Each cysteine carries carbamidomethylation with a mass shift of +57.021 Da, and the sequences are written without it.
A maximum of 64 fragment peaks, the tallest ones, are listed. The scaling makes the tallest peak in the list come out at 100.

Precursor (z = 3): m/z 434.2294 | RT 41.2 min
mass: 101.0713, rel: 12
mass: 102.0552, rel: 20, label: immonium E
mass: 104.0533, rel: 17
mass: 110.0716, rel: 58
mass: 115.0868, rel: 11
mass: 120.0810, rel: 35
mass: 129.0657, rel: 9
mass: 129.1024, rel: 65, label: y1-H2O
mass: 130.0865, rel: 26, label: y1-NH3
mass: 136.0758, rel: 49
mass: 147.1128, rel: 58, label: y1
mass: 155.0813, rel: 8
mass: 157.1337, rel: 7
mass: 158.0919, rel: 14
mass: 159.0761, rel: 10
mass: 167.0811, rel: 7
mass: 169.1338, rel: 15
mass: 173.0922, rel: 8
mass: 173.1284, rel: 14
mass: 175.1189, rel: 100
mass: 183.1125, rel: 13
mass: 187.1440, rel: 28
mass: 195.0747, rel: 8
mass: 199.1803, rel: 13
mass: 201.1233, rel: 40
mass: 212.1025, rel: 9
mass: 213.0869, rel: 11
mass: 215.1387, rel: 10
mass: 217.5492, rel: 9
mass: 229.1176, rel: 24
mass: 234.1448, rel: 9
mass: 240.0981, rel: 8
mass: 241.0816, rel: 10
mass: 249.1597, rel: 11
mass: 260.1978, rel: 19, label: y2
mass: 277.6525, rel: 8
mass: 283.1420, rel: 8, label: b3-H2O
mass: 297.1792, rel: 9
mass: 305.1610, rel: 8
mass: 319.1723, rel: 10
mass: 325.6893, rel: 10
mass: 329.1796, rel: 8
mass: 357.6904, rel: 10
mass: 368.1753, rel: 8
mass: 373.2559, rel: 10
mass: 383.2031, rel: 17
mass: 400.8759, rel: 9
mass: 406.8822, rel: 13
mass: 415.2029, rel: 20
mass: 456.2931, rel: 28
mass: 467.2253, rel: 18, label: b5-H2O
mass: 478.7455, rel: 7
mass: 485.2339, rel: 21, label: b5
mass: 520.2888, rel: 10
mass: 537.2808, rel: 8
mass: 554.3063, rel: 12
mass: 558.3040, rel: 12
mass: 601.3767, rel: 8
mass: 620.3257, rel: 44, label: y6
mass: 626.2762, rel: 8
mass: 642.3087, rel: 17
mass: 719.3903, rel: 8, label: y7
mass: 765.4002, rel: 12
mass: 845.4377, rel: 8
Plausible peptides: {"N[Deamidated]KGPSPVSSEGIK": "85%"}
PTMs: deamidation on N1 | Bonds covered: 5 of 12 | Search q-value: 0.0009 | Source protein: Solute carrier family 12 member 5 (SLC12A5, Q9H2X9) | Residues: 1041-1053 | Precursor neutral mass: 1299.666 Da | Residues whose order the peaks leave open: N1-S5, S8-G11

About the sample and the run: The sample analysed here came from Homo sapiens. Sample conditions: material: brain tissue; clinical group: idiopathic Parkinson's disease. Proteins were digested with trypsin. The mass spectrometer used was Q Exactive HF, with HCD as the fragmentation method.